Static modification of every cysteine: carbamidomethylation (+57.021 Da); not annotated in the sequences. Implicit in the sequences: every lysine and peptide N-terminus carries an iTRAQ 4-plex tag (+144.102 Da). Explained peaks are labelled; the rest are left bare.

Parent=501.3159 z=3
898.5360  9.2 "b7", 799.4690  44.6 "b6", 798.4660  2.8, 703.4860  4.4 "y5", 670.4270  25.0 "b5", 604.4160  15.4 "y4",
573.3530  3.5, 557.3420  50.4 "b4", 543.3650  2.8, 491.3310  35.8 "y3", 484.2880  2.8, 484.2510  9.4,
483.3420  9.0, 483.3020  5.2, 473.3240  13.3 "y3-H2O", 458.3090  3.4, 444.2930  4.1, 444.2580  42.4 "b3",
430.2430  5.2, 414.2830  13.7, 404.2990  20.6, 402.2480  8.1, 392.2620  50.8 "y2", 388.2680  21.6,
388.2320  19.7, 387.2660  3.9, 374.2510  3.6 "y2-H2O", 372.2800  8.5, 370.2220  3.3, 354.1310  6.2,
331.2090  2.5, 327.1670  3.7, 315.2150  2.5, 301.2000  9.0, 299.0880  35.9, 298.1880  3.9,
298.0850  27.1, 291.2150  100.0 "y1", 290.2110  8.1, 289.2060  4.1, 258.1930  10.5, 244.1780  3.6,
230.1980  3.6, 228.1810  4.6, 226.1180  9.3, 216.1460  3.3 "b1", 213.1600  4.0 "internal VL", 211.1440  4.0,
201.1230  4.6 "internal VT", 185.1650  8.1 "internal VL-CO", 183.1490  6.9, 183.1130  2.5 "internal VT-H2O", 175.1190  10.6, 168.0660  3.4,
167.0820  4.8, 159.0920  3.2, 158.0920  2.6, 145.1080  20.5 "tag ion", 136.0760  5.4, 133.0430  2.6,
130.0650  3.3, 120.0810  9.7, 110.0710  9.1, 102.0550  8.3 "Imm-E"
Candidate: ALDLIEVLVTK 0.90
Elemental formula: C64[13C]6H124N14[15N]2O19; Precursor error: -7.4 ppm; Bond coverage: 9 of 10; Protein match: Myb-binding protein 1A (Mybbp1a, Q7TPV4); Taxon: Mus musculus; Measured neutral mass: 1500.926 Da; Order not shown by the fragments: L2-D3

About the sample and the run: Derived from Mus musculus. Sample details: material: sperm; itraq mix: Cmtm4 knockout and wild type. Cleavage enzyme: trypsin. Instrument | Q Exactive.